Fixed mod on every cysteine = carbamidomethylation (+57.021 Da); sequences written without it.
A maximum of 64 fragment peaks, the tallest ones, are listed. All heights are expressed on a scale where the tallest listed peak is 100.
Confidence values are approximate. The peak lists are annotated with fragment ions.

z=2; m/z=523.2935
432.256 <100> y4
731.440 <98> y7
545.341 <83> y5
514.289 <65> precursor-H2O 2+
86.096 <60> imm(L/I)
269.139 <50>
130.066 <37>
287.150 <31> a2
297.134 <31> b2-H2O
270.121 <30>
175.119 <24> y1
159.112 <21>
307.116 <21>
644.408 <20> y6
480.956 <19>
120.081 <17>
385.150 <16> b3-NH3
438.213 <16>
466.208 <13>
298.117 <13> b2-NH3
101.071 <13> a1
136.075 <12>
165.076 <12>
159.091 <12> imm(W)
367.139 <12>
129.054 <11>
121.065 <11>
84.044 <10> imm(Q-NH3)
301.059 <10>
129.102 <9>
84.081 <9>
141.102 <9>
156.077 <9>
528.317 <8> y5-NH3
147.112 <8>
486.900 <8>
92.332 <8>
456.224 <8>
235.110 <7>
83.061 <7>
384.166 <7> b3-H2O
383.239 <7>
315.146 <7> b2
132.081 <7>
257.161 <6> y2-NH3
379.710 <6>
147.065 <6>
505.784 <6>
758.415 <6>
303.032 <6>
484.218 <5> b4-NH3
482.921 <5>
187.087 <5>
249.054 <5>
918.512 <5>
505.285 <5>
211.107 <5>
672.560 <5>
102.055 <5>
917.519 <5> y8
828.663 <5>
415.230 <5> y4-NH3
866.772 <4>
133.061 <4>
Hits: {"QWSVIGTVR": "near certain"}
Chemical formula: C47H76N14O13
Precursor mass error: +0.8 ppm
Bonds covered: 6 of 8
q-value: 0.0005
Observed mass: 1044.572 Da
Order not shown by the fragments: G6-V8

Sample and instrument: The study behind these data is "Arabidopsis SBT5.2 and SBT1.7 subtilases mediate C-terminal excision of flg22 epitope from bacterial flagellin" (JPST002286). Experimental condition: organism: Arabidopsis thaliana; strain: Columbia; material: native 2D gel piece of submerged culture medium; genotype: wild type; medium: B5 liquid medium with 1% sucrose; extract: in-gel Lys-C/trypsin digest; in-gel activity: highest active spot. The peptides come from proteins digested with trypsin. The peptide ions were fragmented by HCD; the mass spectrometer was Q Exactive.